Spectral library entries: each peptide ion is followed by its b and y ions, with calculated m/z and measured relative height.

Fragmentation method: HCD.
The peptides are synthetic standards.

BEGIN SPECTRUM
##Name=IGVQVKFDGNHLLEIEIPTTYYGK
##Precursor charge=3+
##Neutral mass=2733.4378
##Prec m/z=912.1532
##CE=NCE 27
m/z          RA           assignment
147.113      9            y1
171.113      10           b2
204.134      16           y2
270.181      8            b3
367.198      18           y3
398.240      18           b4
497.308      18           b5
598.315      71           b11++
654.857      60           b12++
711.399      39           b13++
775.920      68           b14++
829.409      100          y7
832.462      23           b15++
838.948      10           y14++
887.499      9            b8
896.983      61           b16++
924.481      8            y16++
942.493      31           y8
953.525      41           b17++
1055.528     11           y18++
1058.563     12           b10
1071.536     34           y9
1119.576     11           y19++
1169.110     16           y20++
1184.620     38           y10
1184.631     38           b21++
1313.662     33           y11
1426.746     27           y12
END SPECTRUM

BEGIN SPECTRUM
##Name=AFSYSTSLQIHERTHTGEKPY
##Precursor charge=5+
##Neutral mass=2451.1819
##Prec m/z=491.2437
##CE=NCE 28
m/z          RA           assignment
182.081      8            y1
219.113      48           b2
279.134      100          y2
306.145      20           b3
407.229      6            y3
416.203      9            y7++
452.221      17           y11+++
489.916      20           y12+++
532.602      33           y13+++
536.271      16           y4
541.271      3            b14+++
544.778      6            y9++
556.240      5            b5
570.297      49           y14+++
593.293      33           y5
599.308      86           y15+++
609.299      19           y10++
618.306      3            b11++
632.990      33           y16+++
662.001      34           y17+++
677.829      54           y11++
694.341      10           y6
725.359      8            b19+++
734.371      33           y12++
745.366      3            y19+++
760.878      4            b13++
798.400      28           y13++
854.942      11           y14++
898.458      13           y15++
END SPECTRUM

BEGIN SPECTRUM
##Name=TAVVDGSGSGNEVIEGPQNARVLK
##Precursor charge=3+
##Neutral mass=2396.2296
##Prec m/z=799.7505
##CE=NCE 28
m/z          RA           assignment
147.113      4            y1
173.092      70           b2
260.197      2            y2
272.160      76           b3
359.265      1            y3
371.229      9            b4
486.256      5            b5
491.793      3            y9++
515.366      2            y4
556.315      3            y10++
586.404      1            y5
612.857      2            y11++
700.446      2            y6
812.444      8            y15++
855.960      10           y16++
884.471      29           y17++
925.558      5            y8
927.987      16           y18++
956.498      59           y19++
982.579      19           y9
1014.011     100          y20++
1063.545     69           y21++
1111.622     13           y10
1113.080     11           y22++
1224.706     11           y11
1323.774     4            y12
END SPECTRUM

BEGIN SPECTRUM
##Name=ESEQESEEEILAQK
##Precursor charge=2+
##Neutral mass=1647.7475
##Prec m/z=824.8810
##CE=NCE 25
m/z          RA           assignment
147.113      18           y1
217.082      9            b2
275.171      28           y2
346.124      11           b3
346.208      77           y3
459.293      59           y4
474.183      16           b4
572.377      19           y5
603.226      19           b5
652.322      12           y11++
690.258      5            b6
701.419      23           y6
716.844      5            y12++
760.360      2            y13++
819.300      5            b7
830.462      34           y7
948.343      4            b8
959.504      35           y8
1046.536     100          y9
1077.385     9            b9
1175.579     66           y10
1190.469     9            b10
1303.638     13           y11
1374.591     2            b12
1432.680     4            y12
1502.649     2            b13
END SPECTRUM

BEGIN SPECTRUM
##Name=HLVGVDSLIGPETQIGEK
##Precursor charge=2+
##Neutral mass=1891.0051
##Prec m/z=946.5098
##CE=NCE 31
m/z          RA           assignment
147.113      11           y1
251.150      100          b2
276.155      3            y2
333.177      17           y3
350.219      24           b3
407.240      8            b4
446.261      17           y4
506.309      14           b5
574.320      6            y5
621.336      10           b6
659.854      1            b13++
675.367      13           y6
708.367      7            b7
821.438      17           y16++
821.452      17           b8
901.463      19           y8
934.536      22           b9
958.484      54           y9
991.557      10           b10
1071.568     19           y10
1184.652     5            y11
1217.652     3            b12
1271.684     11           y12
1386.711     11           y13
1446.759     4            b14
1485.780     1            y14
1542.801     17           y15
1559.843     1            b15
1641.869     18           y16
1754.953     2            y17
END SPECTRUM

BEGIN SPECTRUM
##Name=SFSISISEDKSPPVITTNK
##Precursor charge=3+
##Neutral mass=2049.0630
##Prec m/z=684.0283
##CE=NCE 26
m/z          RA           assignment
147.113      1            y1
235.108      22           b2
261.156      1            y2
322.140      9            b3
362.203      1            y3
386.732      1            y7++
435.258      22           y8++
463.251      4            y4
478.774      1            y9++
522.256      1            b5
576.335      4            y5
591.288      1            b11++
600.335      6            y11++
635.340      1            b6
639.814      1            b12++
664.856      1            y12++
708.372      15           y13++
722.372      5            b7
764.914      9            y14++
772.456      11           y7
808.430      43           y15++
851.415      8            b8
864.973      16           y16++
869.509      11           y8
908.489      100          y17++
956.541      6            y9
1094.536     1            b10
1181.568     5            b11
END SPECTRUM

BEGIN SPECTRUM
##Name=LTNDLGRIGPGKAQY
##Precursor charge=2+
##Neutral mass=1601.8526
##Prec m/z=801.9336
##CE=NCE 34
m/z          RA           assignment
182.081      26           y1
215.139      80           b2
310.140      39           y2
329.182      11           b3
381.177      16           y3
444.209      83           b4
509.272      19           y4
523.791      4            y10++
547.801      4            b11++
557.293      10           b5
566.293      7            y5
580.333      28           y11++
611.849      12           b12++
637.846      9            y12++
647.367      100          b13++
663.346      33           y6
694.868      26           y13++
711.397      39           b14++
720.367      42           y7
745.392      32           y14++
770.416      100          b7
833.452      11           y8
883.500      38           b8
940.521      58           b9
989.553      11           y9
1037.574     3            b10
1046.574     93           y10
1094.595     36           b11
1159.658     47           y11
1222.690     69           b12
1274.685     32           y12
1293.727     25           b13
1388.728     44           y13
1489.776     12           y14
END SPECTRUM

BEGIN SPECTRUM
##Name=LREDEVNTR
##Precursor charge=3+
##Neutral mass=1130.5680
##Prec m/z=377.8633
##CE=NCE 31
m/z          RA           assignment
175.119      17           y1
257.635      5            b4++
270.192      5            b2
276.167      18           y2
322.156      3            b5++
390.210      100          y3
399.235      3            b3
489.278      15           y4
509.749      3            y8++
514.262      46           b4
618.321      2            y5
643.305      79           b5
742.373      2            b6
END SPECTRUM

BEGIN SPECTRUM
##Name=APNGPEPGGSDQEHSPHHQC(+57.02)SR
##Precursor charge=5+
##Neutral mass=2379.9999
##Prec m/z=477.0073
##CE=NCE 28
m/z          RA           assignment
169.097      3            b2
340.162      21           b4
344.153      16           y5++
382.505      4            y9+++
412.683      4            y6++
422.182      3            y3
437.214      10           b5
461.209      8            y7++
468.206      5            y11+++
504.725      4            y8++
506.548      4            y12+++
535.559      7            y13+++
550.240      9            y4
554.566      22           y14+++
566.257      25           b6
573.255      5            y9++
573.573      60           y15+++
605.924      100          y16+++
637.776      3            y10++
687.289      5            b14++
687.299      5            y5
701.805      5            y11++
759.319      3            y12++
831.345      5            y14++
859.856      9            y15++
921.411      4            y7
END SPECTRUM

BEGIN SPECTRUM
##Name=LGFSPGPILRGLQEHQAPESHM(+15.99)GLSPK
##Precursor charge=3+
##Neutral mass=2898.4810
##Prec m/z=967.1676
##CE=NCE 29
m/z          RA           assignment
147.113      25           y1
171.113      14           b2
244.166      76           y2
318.181      34           b3
331.198      36           y3
405.213      23           b4
501.303      19           y5
549.766      12           y10++
648.339      20           y6
649.314      8            y12++
717.843      17           y13++
801.941      36           b15++
865.970      97           b16++
872.429      21           y8
901.489      90           b17++
1098.525     100          y10
1126.582     28           b21++
1169.562     61           y11
1171.108     14           y21++
1199.618     17           y22++
1200.100     30           b22++
1248.145     59           y23++
1291.661     21           y24++
1297.620     20           y12
1336.774     19           b13
1465.816     28           b14
1602.875     15           b15
END SPECTRUM

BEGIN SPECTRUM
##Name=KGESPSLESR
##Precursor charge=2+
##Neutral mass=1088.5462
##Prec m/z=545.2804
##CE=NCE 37
m/z          RA           assignment
175.119      13           y1
186.124      8            b2
262.151      39           y2
315.166      7            b3
344.685      5            y6++
388.201      1            y7++
391.194      4            y3
402.198      7            b4
504.278      3            y4
586.283      1            b6
591.310      10           y5
688.362      67           y6
699.367      2            b7
775.394      48           y7
828.410      6            b8
904.437      23           y8
915.442      1            b9
961.458      100          y9
END SPECTRUM

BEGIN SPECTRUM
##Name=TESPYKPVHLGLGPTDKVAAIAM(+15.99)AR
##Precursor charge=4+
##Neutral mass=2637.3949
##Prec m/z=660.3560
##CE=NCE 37
m/z          RA           assignment
175.119      18           y1
231.098      100          b2
246.156      6            y2
289.160      1            y5++
318.130      20           b3
393.191      6            y3
415.182      1            b4
464.229      27           y4
473.779      3            y9++
520.264      10           b9++
531.292      2            y10++
576.806      2            b10++
577.313      28           y5
581.816      2            y11++
605.317      9            b11++
630.342      7            y12++
648.350      37           y6
658.853      8            y13++
690.370      6            b13++
715.395      3            y14++
719.387      72           y7
743.906      13           y15++
800.448      6            y16++
803.442      3            y23+++
818.455      22           y8
846.456      3            y24+++
846.933      7            b16++
868.977      3            y17++
902.462      8            b8
910.981      3            b17++
946.550      5            y9
967.038      10           y19++
1039.521     5            b9
1061.577     3            y10
1259.678     2            y12
1316.699     2            y13
END SPECTRUM